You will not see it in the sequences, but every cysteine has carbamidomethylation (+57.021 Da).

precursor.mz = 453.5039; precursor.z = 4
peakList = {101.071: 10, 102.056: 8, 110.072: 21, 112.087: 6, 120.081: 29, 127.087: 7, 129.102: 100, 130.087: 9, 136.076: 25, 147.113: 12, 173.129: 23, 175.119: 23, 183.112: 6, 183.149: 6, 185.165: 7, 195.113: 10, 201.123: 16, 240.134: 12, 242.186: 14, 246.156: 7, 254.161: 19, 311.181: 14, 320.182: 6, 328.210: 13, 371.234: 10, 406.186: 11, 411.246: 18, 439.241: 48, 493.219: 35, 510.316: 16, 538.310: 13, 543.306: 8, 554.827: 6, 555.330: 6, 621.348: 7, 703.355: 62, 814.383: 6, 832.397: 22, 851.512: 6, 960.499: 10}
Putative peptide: RPGQVTVLKEPLSCAR
Confidence in the match: 0.99
Modifications: only the fixed ones | Mass error: -1.0 ppm | Intensity explained: 61% | Backbone bonds with an ion: 12 of 15 | Organism: Homo sapiens | Order not shown by the fragments: R1-P2, V7-L8, P11-L12
Annotated peaks: {"101.071": "imm. Q", "102.056": "imm. E", "112.087": "imm. R-NH3", "173.129": "internal VT-CO", "175.119": "y1", "183.112": "internal VT-H2O", "201.123": "internal VT", "242.186": "internal LK", "246.156": "y2", "254.161": "b2", "311.181": "b3", "320.182": "b6^2", "406.186": "y3", "411.246": "a4", "439.241": "b4", "493.219": "y4", "510.316": "a5", "538.310": "b5", "554.827": "b10^2", "555.330": "b10^2+i", "621.348": "b6-H2O", "703.355": "y6", "814.383": "y7-H2O", "832.397": "y7", "851.512": "b8", "960.499": "y8"}

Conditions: The sample material stems from Homo sapiens. The sample: material: peripheral blood mononuclear cells; treatment: inflammatory stimulation plus dexamethasone; extract: nuclear proteins; method: Q Exactive LC-MS/MS. Digestion: trypsin. The spectra were recorded with HCD fragmentation.